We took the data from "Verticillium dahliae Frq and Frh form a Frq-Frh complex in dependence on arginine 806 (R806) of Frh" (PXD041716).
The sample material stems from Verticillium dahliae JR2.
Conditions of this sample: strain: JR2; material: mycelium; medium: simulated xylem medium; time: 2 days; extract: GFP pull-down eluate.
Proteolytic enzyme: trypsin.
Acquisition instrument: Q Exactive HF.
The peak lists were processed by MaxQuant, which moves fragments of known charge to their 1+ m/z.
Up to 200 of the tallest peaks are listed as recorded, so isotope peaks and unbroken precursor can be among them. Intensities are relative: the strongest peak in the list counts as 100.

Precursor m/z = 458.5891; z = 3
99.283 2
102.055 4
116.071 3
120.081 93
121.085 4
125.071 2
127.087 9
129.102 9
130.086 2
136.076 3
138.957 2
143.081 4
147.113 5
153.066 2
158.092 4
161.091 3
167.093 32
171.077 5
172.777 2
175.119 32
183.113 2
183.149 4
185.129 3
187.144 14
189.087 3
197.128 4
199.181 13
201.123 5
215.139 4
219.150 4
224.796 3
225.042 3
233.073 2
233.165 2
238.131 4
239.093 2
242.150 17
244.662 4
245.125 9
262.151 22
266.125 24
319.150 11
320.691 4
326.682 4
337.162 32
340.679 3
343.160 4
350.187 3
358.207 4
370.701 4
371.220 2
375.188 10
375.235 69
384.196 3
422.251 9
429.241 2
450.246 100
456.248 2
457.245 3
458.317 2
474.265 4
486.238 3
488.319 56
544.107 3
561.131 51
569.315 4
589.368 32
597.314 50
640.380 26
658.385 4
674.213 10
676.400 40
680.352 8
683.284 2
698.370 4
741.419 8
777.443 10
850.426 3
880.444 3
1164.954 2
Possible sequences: {"(cam)-HAALFTSTLLSR": "50%", "H(cam)AALFTSTLLSR": "20%"}
The fragments leave the site open.
Precursor neutral mass: 1372.745 Da
What each peak is under the best match:
mz,ion
175.119,y1
262.151,y2
375.235,y3
488.319,y4
244.662,y4++
589.368,y5
676.400,y6
777.443,y7
266.125,b2
337.162,b3
450.246,b4
597.314,b5
158.092,y1-NH3
245.125,y2-NH3
358.207,y3-NH3
658.385,y6-H2O
319.150,b3-H2O
680.352,b6-H2O
340.679,b6-H2O++
384.196,b7-H2O++
167.093,a1
238.131,a2
422.251,a4
143.081,int. AA
161.091,int. TS-CO
171.077,int. TS-H2O
183.113,int. LS-H2O
185.129,int. AL
187.144,int. TL-CO
189.087,int. TS
197.128,int. TL-H2O
201.123,int. LS
215.139,int. TL
120.081,immonium F
121.085,immonium F isotope